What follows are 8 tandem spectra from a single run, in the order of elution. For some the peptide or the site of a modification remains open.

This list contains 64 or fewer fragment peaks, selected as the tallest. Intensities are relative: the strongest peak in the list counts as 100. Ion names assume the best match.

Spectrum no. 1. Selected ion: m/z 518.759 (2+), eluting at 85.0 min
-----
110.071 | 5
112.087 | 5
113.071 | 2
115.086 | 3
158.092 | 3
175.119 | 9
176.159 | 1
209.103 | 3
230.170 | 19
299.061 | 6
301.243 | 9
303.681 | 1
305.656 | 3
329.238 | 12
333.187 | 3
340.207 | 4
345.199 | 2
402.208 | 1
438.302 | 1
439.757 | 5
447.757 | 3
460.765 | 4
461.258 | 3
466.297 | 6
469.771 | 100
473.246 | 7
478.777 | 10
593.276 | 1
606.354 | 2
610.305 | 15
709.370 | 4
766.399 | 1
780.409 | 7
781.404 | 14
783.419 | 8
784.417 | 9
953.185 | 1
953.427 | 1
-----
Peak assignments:
175.12 y1
333.19 y3
329.24 b1
466.30 b2
158.09 y1-NH3
402.21 y4-H3PO4
473.25 y5-H3PO4
610.31 y6-H3PO4
305.66 y6-H3PO4++
606.35 b4-H3PO4
303.68 b4-H3PO4++
301.24 a1
438.30 a2
469.77 p-H3PO4++
209.10 int HA
110.07 immonium H
112.09 immonium R-NH3
230.17 tag ion
Call: [TMT6plex]-VHAS[Phospho]TGR
Estimated confidence: near certain, 99%
PTMs: a TMT 6/10/11-plex tag on the N-terminus and phosphorylation on S4; Formula: C37[13C]4H71N13[15N]O15P; Measured neutral mass: 1035.503 Da

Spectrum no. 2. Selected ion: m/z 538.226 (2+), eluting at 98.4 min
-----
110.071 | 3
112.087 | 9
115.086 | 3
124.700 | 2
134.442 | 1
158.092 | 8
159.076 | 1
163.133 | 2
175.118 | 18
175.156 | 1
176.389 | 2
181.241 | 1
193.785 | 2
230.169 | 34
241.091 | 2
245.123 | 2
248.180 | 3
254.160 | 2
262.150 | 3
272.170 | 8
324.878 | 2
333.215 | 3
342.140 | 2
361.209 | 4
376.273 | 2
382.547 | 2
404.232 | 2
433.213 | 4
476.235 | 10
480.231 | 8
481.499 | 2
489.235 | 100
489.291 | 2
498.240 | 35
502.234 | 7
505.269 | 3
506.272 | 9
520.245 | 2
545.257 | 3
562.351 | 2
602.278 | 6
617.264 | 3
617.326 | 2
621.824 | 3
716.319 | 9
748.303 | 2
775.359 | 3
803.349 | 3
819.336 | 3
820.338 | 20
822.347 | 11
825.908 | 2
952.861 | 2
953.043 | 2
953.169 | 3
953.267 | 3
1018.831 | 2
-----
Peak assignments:
175.12 y1
262.15 y2
433.21 y4
361.21 b1
476.24 b2
158.09 y1-NH3
245.12 y2-NH3
502.23 y5-H3PO4
617.26 y6-H3PO4
545.26 b3-H3PO4
602.28 b4-H3PO4
716.32 b5-H3PO4
803.35 b6-H3PO4
333.22 a1
489.24 p-H3PO4++
112.09 immonium R-NH3
230.17 tag ion
Call: [TMT6plex]-MDS[Phospho]GNSR
Estimated confidence: near certain, 99%
PTMs: a TMT 6/10/11-plex tag on the N-terminus and phosphorylation on S3; Formula: C35[13C]4H68N12[15N]O18PS; Measured neutral mass: 1074.437 Da

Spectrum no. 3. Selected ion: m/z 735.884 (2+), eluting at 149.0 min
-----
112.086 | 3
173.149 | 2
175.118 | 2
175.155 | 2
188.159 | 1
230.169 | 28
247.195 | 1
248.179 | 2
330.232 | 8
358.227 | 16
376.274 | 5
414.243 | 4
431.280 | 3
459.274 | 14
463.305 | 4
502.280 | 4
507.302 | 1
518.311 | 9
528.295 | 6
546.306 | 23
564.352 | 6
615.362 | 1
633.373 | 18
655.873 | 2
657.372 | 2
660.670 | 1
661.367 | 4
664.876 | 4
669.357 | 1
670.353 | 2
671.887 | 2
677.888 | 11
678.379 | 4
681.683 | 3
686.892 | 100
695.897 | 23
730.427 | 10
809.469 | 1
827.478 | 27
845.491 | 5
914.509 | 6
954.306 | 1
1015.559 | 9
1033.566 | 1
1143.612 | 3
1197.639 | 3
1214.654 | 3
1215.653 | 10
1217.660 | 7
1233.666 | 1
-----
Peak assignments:
376.27 y1
463.31 y2
564.35 y3
358.23 b1
459.27 b2
546.31 b3
633.37 y4-H3PO4
730.43 y5-H3PO4
827.48 y6-H3PO4
414.24 y6-H3PO4++
914.51 y7-H3PO4
1015.56 y8-H3PO4
528.30 b3-H2O
330.23 a1
431.28 a2
518.31 a3
686.89 p-H3PO4++
230.17 tag ion
Call: [TMT6plex]-QTSPPS[Phospho]TSK[TMT6plex]
Estimated confidence: very likely, 95%
PTMs: a TMT 6/10/11-plex tag on the N-terminus, phosphorylation on S6 and a TMT 6/10/11-plex tag on K9; Formula: C54[13C]8H106N13[15N]2O23P; Measured neutral mass: 1469.753 Da

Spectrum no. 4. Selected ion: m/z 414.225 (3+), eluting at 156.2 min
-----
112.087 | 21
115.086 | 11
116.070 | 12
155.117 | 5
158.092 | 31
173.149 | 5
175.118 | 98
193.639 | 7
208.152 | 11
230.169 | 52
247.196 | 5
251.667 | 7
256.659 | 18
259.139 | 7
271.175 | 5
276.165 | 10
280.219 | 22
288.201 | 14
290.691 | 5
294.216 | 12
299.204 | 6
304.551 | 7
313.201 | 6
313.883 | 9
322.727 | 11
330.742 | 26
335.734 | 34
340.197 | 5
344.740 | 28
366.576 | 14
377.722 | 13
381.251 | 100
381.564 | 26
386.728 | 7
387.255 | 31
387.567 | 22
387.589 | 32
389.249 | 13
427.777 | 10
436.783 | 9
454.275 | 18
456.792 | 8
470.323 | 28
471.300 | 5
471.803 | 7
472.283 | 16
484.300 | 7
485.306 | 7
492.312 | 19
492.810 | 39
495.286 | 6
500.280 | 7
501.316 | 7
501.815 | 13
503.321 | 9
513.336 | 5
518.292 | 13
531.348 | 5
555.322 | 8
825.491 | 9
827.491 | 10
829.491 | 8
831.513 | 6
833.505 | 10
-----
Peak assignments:
175.12 y1
276.17 y2
389.25 y3
518.29 y4
193.64 b1++
158.09 y1-NH3
259.14 y2-NH3
500.28 y4-H2O
256.66 b3-H3PO4++
313.20 b4-H3PO4++
377.72 b5-H3PO4++
381.56 p-H3PO4+++
112.09 immonium R-NH3
230.17 tag ion
Call: [TMT6plex]-RGS[Phospho]LEITR
Estimated confidence: near certain, 99%
PTMs: a TMT 6/10/11-plex tag on the N-terminus and phosphorylation on S3; Formula: C46[13C]4H91N15[15N]O18P; Measured neutral mass: 1239.653 Da

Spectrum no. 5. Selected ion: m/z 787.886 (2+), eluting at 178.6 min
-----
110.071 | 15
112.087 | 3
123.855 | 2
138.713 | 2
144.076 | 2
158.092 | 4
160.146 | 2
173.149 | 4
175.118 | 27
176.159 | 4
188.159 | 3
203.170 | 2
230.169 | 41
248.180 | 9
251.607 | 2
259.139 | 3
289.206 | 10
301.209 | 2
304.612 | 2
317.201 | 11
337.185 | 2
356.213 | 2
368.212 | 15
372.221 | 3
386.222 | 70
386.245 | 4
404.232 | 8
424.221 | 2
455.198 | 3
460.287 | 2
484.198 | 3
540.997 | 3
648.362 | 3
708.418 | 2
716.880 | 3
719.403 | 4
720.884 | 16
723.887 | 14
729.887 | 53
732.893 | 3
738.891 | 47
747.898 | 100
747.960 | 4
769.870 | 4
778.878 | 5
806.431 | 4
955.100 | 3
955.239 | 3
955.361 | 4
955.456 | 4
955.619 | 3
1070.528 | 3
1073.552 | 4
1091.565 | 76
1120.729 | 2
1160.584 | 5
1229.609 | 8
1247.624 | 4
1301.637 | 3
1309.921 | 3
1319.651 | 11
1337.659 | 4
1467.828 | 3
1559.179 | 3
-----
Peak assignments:
175.12 y1
460.29 y4
648.36 y6
719.40 y7
806.43 y8
1091.57 y11
317.20 b1
484.20 b2
158.09 y1-NH3
259.14 y2-NH3
372.22 y3-NH3
1073.55 y11-H2O
1160.58 y12-H3PO4
386.22 b2-H3PO4
289.21 a1
738.89 p-H3PO4++
778.88 p-H2O++
112.09 immonium R-NH3
230.17 tag ion
Call: [TMT6plex]-SS[Phospho]PSTSASTALTR
Estimated confidence: near certain, 98%
PTMs: a TMT 6/10/11-plex tag on the N-terminus and phosphorylation on S2; Formula: C58[13C]4H109N17[15N]O27P; Measured neutral mass: 1573.757 Da

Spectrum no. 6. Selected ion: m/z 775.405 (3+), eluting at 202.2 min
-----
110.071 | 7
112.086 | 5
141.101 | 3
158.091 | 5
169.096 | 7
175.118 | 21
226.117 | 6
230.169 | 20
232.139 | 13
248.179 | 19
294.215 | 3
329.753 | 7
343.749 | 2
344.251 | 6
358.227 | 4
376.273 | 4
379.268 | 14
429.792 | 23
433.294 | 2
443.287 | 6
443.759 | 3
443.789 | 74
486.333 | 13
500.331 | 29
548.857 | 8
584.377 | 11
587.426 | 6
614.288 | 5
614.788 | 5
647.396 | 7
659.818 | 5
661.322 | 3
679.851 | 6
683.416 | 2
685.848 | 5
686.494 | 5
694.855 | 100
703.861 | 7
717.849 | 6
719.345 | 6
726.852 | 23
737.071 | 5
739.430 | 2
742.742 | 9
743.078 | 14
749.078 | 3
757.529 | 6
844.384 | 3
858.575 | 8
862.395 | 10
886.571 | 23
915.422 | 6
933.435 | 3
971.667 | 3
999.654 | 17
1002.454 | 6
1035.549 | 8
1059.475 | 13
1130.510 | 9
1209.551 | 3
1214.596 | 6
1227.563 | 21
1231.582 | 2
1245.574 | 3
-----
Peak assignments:
175.12 y1
232.14 y2
661.32 y7
862.40 y10
933.44 y11
587.43 b1
294.22 b1++
686.49 b2
343.75 b2++
757.53 b3
379.27 b3++
886.57 b4
443.79 b4++
999.65 b5
500.33 b5++
548.86 b6++
584.38 b7++
158.09 y1-NH3
844.38 y10-H2O
915.42 y11-H2O
1002.45 y12-H3PO4
1059.48 y13-H3PO4
1130.51 y14-H3PO4
1227.56 y15-H3PO4
614.29 y15-H3PO4++
647.40 b9-H3PO4++
858.58 a4
742.74 p-H3PO4+++
141.10 int PA-CO
169.10 int PA
226.12 int PAG
112.09 immonium R-NH3
230.17 tag ion
614.79 y15-H3PO4++ isotope
743.08 p-H3PO4+++ isotope
Call: [TMT6plex]-K[TMT6plex]VAELPAGS[Phospho]ASGGGTAAEGR
Estimated confidence: near certain, 99%
PTMs: a TMT 6/10/11-plex tag on the N-terminus, a TMT 6/10/11-plex tag on K1 and phosphorylation on S9; Formula: C89[13C]8H165N26[15N]2O35P; Measured neutral mass: 2323.193 Da

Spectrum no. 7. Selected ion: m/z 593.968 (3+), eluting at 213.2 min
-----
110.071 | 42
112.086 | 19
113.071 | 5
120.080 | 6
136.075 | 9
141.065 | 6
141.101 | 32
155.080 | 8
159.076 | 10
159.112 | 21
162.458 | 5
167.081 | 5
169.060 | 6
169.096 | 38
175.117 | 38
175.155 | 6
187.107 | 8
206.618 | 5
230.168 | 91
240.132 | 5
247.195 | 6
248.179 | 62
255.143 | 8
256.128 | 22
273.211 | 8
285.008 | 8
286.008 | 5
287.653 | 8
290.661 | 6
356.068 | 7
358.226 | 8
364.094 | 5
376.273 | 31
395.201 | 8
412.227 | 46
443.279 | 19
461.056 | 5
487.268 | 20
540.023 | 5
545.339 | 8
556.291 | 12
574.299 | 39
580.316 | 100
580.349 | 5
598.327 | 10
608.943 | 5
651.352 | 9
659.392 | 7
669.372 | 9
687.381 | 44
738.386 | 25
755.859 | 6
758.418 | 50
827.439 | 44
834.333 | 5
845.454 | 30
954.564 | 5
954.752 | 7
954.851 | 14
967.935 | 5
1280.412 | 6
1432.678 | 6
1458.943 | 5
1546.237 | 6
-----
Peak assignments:
175.12 y1
358.23 b1
487.27 b2
574.30 b3
687.38 b4
758.42 b5
845.45 b6
412.23 y4-H3PO4
206.62 y4-H3PO4++
580.32 y6-H3PO4
290.66 y6-H3PO4++
651.35 y7-H3PO4
738.39 y8-H3PO4
556.29 b3-H2O
669.37 b4-H2O
827.44 b6-H2O
659.39 a4
141.07 int AS-H2O
141.10 int AP-CO
159.08 int AS
159.11 int SV-CO
169.10 int AP
187.11 int SV
240.13 int APA
256.13 int SAP
112.09 immonium R-NH3
230.17 tag ion
Call: [TMT6plex]-QESLASVSAPAPAS[Phospho]R
Estimated confidence: near certain, 99%
PTMs: a TMT 6/10/11-plex tag on the N-terminus and phosphorylation on S14; Formula: C69[13C]4H124N20[15N]O28P; Measured neutral mass: 1778.882 Da

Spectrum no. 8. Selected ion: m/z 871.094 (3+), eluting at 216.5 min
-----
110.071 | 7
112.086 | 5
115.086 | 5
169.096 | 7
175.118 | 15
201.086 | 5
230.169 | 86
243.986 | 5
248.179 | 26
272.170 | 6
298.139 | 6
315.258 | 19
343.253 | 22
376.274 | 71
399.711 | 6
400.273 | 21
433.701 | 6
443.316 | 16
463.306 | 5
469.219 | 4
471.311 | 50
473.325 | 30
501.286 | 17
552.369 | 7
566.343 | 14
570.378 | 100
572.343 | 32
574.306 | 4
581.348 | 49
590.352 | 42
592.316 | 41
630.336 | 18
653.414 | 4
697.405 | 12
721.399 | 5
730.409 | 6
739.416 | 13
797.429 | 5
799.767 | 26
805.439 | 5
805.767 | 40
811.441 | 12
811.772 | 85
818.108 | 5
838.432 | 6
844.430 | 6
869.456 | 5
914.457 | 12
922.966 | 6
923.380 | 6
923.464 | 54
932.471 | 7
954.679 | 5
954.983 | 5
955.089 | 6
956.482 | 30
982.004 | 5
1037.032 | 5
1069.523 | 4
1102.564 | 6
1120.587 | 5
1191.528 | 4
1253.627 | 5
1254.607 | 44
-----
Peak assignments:
376.27 y1
473.33 y2
570.38 y3
630.34 y9++
343.25 b1
400.27 b2
471.31 b3
697.41 b5
552.37 y3-H2O
653.41 y4-H3PO4
581.35 y9-H3PO4++
739.42 y13-H3PO4++
1254.61 b12-H3PO4
315.26 a1
443.32 a3
169.10 int AP
298.14 int APE
112.09 immonium R-NH3
230.17 tag ion
Call: [TMT6plex]-LGAPEGS[Phospho]DGSATPPRAST[Phospho]PPK[TMT6plex]
Estimated confidence: toss-up, 50%
Lower-ranked matches: [TMT6plex]-LGAPEGSDGSAT[Phospho]PPRAST[Phospho]PPK[TMT6plex], long shot, 25%; [TMT6plex]-LGAPEGSDGS[Phospho]ATPPRAST[Phospho]PPK[TMT6plex], long shot, 15%
Measured neutral mass: 2610.260 Da

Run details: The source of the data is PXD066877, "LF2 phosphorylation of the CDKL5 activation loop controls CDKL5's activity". The sample was sourced from Chlamydomonas reinhardtii. The study asks how the kinase CDKL5 (LF5) is activated by LF2 and how its loss changes cilia in Chlamydomonas. Purified flagella from wild type and lf5 mutant cells, along with CDKL5 mutant and rescued strains, were compared by TMT-labelled proteomics and phosphoproteomics. Each run holds a TMT mix of several strains. Flagella proteins separated by SDS-PAGE, in-gel trypsin digestion, TMT 6-plex labelling, high-pH reversed-phase fractionation (8 fractions) or Fe-NTA phosphopeptide enrichment; nanoLC C18 on Q Exactive Plus or Orbitrap Fusion. Peptides were generated by digestion with trypsin. Fragmentation by HCD.